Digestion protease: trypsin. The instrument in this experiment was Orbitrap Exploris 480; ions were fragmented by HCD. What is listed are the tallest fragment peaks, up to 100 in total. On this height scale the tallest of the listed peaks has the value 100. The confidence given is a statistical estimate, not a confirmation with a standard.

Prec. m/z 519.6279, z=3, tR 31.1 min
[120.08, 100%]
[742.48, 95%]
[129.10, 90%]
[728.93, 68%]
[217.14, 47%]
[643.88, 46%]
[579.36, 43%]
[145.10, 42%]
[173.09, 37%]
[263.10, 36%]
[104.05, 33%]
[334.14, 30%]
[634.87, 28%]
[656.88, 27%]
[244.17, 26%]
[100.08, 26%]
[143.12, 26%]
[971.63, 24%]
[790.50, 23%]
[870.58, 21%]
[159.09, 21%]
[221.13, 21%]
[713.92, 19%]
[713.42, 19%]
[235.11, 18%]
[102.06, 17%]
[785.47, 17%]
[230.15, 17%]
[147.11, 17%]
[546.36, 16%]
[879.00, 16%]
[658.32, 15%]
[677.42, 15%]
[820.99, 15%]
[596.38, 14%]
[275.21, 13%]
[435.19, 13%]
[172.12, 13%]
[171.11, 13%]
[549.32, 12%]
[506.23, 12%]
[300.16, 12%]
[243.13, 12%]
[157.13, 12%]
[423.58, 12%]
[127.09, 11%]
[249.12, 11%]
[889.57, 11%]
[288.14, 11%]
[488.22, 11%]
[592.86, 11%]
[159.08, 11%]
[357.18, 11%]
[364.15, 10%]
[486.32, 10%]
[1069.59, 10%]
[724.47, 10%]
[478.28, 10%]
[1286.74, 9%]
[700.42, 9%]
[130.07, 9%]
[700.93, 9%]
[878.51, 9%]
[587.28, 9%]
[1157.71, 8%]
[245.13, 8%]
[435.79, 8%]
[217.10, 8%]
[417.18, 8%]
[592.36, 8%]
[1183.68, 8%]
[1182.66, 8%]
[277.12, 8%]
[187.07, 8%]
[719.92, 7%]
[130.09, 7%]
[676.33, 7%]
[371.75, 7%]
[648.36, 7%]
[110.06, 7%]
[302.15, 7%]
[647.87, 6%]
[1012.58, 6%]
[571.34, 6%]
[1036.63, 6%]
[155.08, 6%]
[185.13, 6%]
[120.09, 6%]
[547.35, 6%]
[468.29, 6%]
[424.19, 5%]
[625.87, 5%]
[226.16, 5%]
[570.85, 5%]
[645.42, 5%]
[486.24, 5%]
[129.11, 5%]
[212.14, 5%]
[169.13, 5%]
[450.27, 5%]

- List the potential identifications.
  MLEFFVLKAPHPK
Confidence in the match: 0.99
Alternative assignments: none

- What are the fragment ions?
  120.08 F immonium
129.10 y1-H2O
217.14 a2
104.05 M immonium
656.88 y11(2+)
244.17 y2
790.50 y7
713.92 y12(2+) iso1
713.42 y12(2+)
102.06 E immonium
147.11 y1
549.32 y5
889.57 y8
592.86 y10(2+) iso1
478.28 y4
245.13 b2
592.36 y10(2+)
130.09 y1-NH3
648.36 b11-H2O(2+)
647.87 y11-H2O(2+)
1036.63 y9
226.16 y2-H2O
Another precursor seems to contribute: ATFDALGIEWTKPVGTIKK/4 at m/z 519.55, with b2 173.09, y2 275.21, b4 435.19, b5 506.23, y5 546.36, b7 676.33, y7 742.48, y8 870.58, y9 971.63, y10 1157.71, y11 1286.74